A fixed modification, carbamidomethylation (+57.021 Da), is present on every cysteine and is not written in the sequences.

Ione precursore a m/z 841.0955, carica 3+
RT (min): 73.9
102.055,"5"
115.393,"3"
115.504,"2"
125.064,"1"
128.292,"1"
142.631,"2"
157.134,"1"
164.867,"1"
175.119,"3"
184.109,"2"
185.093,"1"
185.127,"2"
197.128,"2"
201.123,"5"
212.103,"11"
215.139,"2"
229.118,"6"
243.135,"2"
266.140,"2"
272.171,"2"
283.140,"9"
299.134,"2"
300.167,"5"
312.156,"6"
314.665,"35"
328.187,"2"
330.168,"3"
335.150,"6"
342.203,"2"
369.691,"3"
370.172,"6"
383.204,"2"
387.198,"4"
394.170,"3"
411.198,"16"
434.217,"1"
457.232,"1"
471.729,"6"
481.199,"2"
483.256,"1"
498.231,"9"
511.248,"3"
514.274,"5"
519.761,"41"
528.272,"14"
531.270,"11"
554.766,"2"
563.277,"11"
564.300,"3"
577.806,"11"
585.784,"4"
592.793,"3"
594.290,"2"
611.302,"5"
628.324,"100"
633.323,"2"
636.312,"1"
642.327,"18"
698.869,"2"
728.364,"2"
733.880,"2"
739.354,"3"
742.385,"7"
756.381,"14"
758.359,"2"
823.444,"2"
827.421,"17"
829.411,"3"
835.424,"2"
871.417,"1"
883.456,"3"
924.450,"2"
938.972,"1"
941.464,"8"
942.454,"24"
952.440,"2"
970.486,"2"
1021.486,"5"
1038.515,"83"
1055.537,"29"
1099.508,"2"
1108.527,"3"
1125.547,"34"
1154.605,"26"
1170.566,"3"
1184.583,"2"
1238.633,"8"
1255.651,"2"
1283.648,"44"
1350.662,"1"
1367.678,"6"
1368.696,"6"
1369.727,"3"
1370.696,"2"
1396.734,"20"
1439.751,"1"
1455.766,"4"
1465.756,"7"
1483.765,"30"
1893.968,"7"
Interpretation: LAEEREVDLVEISPNAQPPVCR, probability 99%
Modifications: only the fixed ones
Theoretical neutral mass: 2520.2642 Da
Matched intensity: 89%
From protein: Translation initiation factor IF-3 (infC, A0A6N2RVD3)
Residues: 56-77
Protein's organism: Bacteroides intestinalis
Neutral mass: 2520.265 Da
Residues the ladder does not order: L1-A2, E3-E6, N15-A16
Peak assignments: 175.119 (y_1), 335.150 (y_2), 434.217 (y_3), 531.270 (y_4), 266.140 (y_4^2), 628.324 (y_5), 314.665 (y_5^2), 756.381 (y_6), 941.464 (y_8), 1038.515 (y_9), 519.761 (y_9^2), 1125.547 (y_10), 563.277 (y_10^2), 1238.633 (y_11), 1367.678 (y_12), 733.880 (y_13^2), 185.127 (b_2), 728.364 (b_6), 827.421 (b_7), 942.454 (b_8), 471.729 (b_8^2), 1055.537 (b_9), 528.272 (b_9^2), 1154.605 (b_10), 577.806 (b_10^2), 1283.648 (b_11), 642.327 (b_11^2), 1396.734 (b_12), 698.869 (b_12^2), 1483.765 (b_13), 742.385 (b_13^2), 883.456 (b_16^2), 1893.968 (b_17), 611.302 (y_5-17), 739.354 (y_6-17), 1021.486 (y_9-17), 511.248 (y_9-17^2), 1108.527 (y_10-17), 554.766 (y_10-17^2), 924.450 (b_8-18), 633.323 (b_11-18^2), 1465.756 (b_13-18), 938.972 (b_17-17^2), 157.134 (a_2), 1255.651 (a_11), 1455.766 (a_13), 835.424 (precursor-17^3), 184.109 (int PN-28), 185.093 (int SP), 197.128 (int PV), 201.123 (int IS), 212.103 (int PN), 215.139 (int EI-28), 229.118 (int EV), 243.135 (int EI), 283.140 (int PNA), 299.134 (int SPN), 312.156 (int EIS-18), 328.187 (int VDL), 330.168 (int EIS), 342.203 (int LVE), 370.172 (int SPNA), 411.198 (int PNAQ), 457.232 (int EVDL), 102.055 (E immonium)

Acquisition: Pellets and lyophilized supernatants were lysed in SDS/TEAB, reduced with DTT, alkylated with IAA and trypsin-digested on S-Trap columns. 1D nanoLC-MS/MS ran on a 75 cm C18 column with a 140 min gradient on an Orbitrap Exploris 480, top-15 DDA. Proteins were subjected to digestion with trypsin. Fragmentation was carried out by HCD, with Orbitrap Exploris 480 as the instrument.